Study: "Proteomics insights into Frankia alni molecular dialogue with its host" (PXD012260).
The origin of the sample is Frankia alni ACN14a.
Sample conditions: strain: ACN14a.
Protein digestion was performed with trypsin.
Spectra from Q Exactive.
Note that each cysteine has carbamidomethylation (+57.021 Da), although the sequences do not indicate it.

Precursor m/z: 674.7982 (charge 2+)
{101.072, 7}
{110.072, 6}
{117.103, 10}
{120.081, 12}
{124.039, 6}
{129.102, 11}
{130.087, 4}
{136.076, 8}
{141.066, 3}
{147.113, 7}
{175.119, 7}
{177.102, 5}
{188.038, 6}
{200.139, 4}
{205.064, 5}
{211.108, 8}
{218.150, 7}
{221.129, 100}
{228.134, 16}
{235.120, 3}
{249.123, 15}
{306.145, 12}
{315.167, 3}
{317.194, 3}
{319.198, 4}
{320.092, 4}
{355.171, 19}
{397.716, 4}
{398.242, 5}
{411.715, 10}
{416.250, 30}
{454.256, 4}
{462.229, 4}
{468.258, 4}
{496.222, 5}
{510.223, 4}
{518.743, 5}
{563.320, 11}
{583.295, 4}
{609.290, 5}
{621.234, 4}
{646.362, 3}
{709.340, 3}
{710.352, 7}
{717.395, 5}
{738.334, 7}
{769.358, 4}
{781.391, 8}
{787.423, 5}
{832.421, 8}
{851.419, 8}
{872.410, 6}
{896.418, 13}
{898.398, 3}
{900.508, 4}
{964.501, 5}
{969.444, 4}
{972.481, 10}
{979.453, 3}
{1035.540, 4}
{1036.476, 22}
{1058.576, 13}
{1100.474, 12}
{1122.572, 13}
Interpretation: TFGM[+15.9949]DAM[+15.9949]FPTAK (confidence 99%)
Mods: oxidation on M4 and oxidation on M7 | Chemical formula: C59H89N13O19S2 | Mass error: -1.5 ppm | Taxon: Frankia alni | Residues the ladder does not order: T1-F2
Explained peaks: y1 at 147.11, y2 at 218.15, y3 at 319.20, y4 at 416.25, y5 at 563.32, y6 at 710.35, y7 at 781.39, y8 at 896.42, y10 at 1100.47, b2 at 249.12, b3 at 306.15, y1-18 at 129.10, y1-17 at 130.09, y2-18 at 200.14, y4-18 at 398.24, y7-64 at 717.40, y8-64 at 832.42, y9-64 at 979.45, y10-64 at 1036.48, b6-18 at 621.23, a2 at 221.13, GM[+15.9949] internal at 205.06, GM[+15.9949]D internal at 320.09, immonium F at 120.08
Likely interfering peptide: VQSALLEVM[+15.9949]SEK, 2+, precursor 675.35. Ions: b2 at 228.13, b3 at 315.17, y4 at 510.22, y5 at 609.29, y6 at 738.33, y7 at 851.42, y8 at 964.50, y9 at 1035.54, y10 at 1122.57